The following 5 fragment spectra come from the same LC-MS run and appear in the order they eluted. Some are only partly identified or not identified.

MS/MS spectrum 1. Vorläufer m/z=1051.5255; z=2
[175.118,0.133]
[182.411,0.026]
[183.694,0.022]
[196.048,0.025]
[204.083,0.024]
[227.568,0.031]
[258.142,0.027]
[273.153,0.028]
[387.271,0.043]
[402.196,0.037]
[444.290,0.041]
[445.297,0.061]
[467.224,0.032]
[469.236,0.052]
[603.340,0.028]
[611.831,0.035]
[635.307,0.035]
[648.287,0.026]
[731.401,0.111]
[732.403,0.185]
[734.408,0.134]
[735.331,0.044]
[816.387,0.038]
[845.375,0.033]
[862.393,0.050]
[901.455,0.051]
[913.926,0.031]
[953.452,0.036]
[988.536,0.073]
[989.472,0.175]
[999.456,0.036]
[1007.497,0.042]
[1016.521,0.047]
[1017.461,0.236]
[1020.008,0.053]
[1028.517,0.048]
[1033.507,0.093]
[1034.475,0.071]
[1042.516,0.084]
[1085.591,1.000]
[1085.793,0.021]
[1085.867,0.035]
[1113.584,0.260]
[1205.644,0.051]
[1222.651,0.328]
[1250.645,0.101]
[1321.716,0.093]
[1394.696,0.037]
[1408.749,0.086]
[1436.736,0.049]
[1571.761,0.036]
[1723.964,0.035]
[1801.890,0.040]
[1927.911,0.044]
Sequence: GSGVTTYS[+27.9949]VHPGTVQSELVR
Est. probability: 0.75
Alternatives: GSGVTT[+27.9949]YSVHPGTVQSELVR (prob. 0.10)
Annotation (top candidate): y10 (1085.591), y11 (1222.651), b10 (1017.461), y1 (175.118), y6 (731.401), y12 (1321.716), p-18^2 (1042.516), y9 (988.536), y16^2 (901.455), b9-18 (862.393), y13 (1436.736), b19 (1927.911), y3 (387.271), y16 (1801.890), b5 (402.196), b10-18 (999.456), y11^2 (611.831), y5 (603.340), internal GVT (258.142), b7-18 (648.287)

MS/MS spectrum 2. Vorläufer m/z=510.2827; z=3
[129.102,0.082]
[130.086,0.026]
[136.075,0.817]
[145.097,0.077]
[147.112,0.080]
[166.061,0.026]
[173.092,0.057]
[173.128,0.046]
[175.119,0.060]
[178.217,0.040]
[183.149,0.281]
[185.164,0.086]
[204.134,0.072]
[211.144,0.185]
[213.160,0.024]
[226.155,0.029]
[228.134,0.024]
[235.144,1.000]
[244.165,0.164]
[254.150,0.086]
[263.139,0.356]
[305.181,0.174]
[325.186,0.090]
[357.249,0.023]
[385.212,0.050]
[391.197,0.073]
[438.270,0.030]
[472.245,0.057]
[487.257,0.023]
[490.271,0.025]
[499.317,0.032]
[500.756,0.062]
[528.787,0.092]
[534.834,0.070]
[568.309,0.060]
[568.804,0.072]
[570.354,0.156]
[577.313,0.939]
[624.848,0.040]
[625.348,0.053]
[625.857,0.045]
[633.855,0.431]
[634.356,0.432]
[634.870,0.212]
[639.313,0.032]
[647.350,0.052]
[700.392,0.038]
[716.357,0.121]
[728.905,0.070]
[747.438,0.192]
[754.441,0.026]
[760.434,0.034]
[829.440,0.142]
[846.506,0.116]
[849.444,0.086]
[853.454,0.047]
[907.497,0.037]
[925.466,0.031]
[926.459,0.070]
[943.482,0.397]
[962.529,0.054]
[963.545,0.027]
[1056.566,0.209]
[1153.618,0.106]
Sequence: YVLPLNIDKAD[-18.0106]TGK
Est. probability: 0.45
Alternatives: YVLPLNID[-18.0106]KADTGK (prob. 0.40)
Annotation (top candidate): a2 (235.144), y11^2 (577.313), Imm-Y (136.075), y12^2 13C (634.356), y12^2 (633.855), y9 (943.482), b2 (263.139), internal LP-28 (183.149), y10 (1056.566), internal LP (211.144), y3 (305.181), y8 (829.440), y7 (716.357), y11 (1153.618), y10^2 (528.787), internal PLN (325.186), internal VL-28 (185.164), y1-18 (129.102), y1 (147.112), y2 (204.134), y11-17^2 (568.804), y9-17 (926.459), y11-18^2 (568.309), y9^2 (472.245), y12-17^2 (625.348), y11^3 (385.212), y12-18^2 (624.848), y9-18 (925.466), internal LPLN (438.270), y1-17 (130.086), internal LN (228.134), internal VL (213.160)

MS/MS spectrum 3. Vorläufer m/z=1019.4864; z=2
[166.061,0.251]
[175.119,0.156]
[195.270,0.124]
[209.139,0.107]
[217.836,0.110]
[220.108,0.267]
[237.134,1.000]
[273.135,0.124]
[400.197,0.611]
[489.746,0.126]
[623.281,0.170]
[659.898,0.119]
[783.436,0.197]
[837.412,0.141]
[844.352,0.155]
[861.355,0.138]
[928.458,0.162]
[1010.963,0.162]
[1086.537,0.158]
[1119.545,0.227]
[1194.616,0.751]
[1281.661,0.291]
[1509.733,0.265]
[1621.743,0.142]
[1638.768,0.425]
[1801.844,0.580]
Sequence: VHYENNSPFLTITS[+27.9949]MTR
Est. probability: 0.45
Alternatives: VHYENNSPFLTIT[+27.9949]SMTR (prob. 0.20); VHYENNSPFLTITSMT[+27.9949]R (prob. 0.20)
Annotation (top candidate): b2 (237.134), y10 (1194.616), b3 (400.197), y15 (1801.844), y14 (1638.768), y13 (1509.733), y5 (623.281), y1 (175.119), b7 (844.352), y14-17 (1621.743), y7 (837.412), a2 (209.139)

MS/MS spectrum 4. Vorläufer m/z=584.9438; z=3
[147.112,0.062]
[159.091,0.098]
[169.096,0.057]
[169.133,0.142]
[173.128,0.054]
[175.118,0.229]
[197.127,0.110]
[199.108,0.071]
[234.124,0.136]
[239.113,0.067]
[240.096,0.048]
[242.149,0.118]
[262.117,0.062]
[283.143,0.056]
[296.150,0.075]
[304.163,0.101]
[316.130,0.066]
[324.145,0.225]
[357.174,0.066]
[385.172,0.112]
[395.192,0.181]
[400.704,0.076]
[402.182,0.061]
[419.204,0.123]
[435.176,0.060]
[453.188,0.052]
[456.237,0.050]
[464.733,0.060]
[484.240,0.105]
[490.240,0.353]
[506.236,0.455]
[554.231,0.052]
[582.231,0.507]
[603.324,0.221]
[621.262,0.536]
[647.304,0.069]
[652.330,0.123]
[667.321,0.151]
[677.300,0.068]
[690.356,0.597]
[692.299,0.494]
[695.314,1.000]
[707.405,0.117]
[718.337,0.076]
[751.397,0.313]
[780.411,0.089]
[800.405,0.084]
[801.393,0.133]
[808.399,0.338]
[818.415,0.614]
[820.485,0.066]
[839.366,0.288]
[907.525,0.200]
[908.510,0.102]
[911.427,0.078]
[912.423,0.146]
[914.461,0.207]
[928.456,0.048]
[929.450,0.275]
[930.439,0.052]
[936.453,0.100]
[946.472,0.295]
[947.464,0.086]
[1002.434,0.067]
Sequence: APVPTGEVYFADSFD[-18.0106]R
Est. probability: 0.85
Alternatives: anything else (prob. 0.15)
Mods: dehydration on D15
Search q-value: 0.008
Annotation: y5 (621.262), y6 (692.299), y4 (506.236), b8 (751.397), y7 (839.366), y1 (175.118), b9 (914.461), b7 (652.330), y3 (419.204), internal PTGE (385.172), internal PTGEV (484.240), internal PTGEVY (647.304), y8 (1002.434), b2 (169.096)

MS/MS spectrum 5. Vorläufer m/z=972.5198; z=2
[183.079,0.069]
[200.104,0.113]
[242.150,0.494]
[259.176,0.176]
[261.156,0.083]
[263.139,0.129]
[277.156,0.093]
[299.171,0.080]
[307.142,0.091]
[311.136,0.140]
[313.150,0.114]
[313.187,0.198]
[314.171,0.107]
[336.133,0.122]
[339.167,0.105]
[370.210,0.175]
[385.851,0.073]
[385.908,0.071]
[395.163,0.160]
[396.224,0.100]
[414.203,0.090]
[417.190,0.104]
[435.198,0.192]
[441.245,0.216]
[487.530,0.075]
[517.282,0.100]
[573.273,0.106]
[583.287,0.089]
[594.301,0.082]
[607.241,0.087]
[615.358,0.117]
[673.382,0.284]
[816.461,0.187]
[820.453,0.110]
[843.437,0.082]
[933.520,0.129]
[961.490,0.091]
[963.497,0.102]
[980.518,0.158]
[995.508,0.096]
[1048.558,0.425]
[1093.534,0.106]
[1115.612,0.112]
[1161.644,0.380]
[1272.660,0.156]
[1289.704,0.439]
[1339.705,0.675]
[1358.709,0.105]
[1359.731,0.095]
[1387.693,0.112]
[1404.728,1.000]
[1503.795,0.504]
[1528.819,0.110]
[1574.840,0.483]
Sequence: GALQAVDQLS[+27.9949]LFRPLC[+57.0215]K
Est. probability: 0.90
Alternatives: none found
Mods: formylation on S10 and carbamidomethylation on C16
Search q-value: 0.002
Annotation: y11 (1404.728), y12 (1503.795), b3 (242.150), y13 (1574.840), y10 (1289.704), y8 (1048.558), y9 (1161.644), y5 (673.382), b5 (441.245), internal ALQ (313.187), b4 (370.210), y10-17 (1272.660), internal QA (200.104), y11-17 (1387.693), y6 (820.453), y4 (517.282), y2 (307.142), y14-17^2 (843.437), internal QAV (299.171)

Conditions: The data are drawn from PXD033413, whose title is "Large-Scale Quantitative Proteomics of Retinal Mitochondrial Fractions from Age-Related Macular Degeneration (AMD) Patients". The specimen is from Homo sapiens. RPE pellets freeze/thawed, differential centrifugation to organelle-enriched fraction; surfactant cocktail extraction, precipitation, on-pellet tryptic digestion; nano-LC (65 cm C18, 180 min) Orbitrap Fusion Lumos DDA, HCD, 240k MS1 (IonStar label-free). The sample: material: retinal pigment epithelium, organelle-enriched fraction; clinical group: early AMD (Minnesota Grading System stage 2). Enzyme: trypsin. MS used: Orbitrap Fusion Lumos.